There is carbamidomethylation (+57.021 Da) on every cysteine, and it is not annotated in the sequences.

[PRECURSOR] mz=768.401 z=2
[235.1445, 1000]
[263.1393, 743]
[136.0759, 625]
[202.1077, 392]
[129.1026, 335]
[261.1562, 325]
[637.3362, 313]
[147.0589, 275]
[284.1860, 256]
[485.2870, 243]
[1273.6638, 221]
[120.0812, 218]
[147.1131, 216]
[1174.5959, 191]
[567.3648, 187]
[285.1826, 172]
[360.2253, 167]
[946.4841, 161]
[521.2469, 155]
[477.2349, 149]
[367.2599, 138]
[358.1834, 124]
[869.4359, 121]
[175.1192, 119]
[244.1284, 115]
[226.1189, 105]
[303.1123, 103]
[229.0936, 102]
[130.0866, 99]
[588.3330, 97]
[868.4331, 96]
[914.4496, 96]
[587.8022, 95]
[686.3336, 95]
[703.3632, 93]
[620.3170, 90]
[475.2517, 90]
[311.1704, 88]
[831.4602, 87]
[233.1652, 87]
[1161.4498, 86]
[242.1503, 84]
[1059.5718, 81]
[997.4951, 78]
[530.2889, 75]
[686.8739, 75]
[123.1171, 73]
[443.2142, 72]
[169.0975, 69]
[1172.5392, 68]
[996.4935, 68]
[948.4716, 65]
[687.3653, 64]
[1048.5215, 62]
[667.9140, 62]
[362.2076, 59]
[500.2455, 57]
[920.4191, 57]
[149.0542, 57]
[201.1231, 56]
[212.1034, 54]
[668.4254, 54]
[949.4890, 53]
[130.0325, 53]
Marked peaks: y1 147.1131 | y2 261.1562 | y3 360.2253 | y4 475.2517 | y5 588.3330 | y6 703.3632 | y7 831.4602 | y8 946.4841 | y9 1059.5718 | y9 2+ 530.2889 | y10 1174.5959 | y10 2+ 587.8022 | y11 1273.6638 | y11 2+ 637.3362 | y12 2+ 686.8739 | b2 263.1393 | b3 362.2076 | b4 477.2349 | b8 948.4716 | y1-H2O 129.1026 | y1-NH3 130.0866 | y2-NH3 244.1284 | y6-NH3 686.3336 | a2 235.1445 | VDID internal 443.2142 | Imm-Y 136.0759
Candidate: YVVDIDKDIDVNK
ID confidence: 99%
Mods: none; Calculated monoisotopic mass: 1534.7879 Da; Backbone bonds with an ion: 12 of 12; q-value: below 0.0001; Protein: AAA+ ATPase domain-containing protein (Esi_0031_0072, D8LKV9); Taxon: Ectocarpus siliculosus; Observed mass: 1534.787 Da

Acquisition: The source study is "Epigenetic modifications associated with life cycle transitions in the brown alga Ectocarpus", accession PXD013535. Biological source: Ectocarpus siliculosus. The sample: strain: Ec32; material: histones from isolated nuclei; extract: acid-extracted histones, SDS-PAGE gel band, protease digest. Enzyme used for proteolysis: trypsin. Which instrument and fragmentation? Q Exactive HF-X and HCD.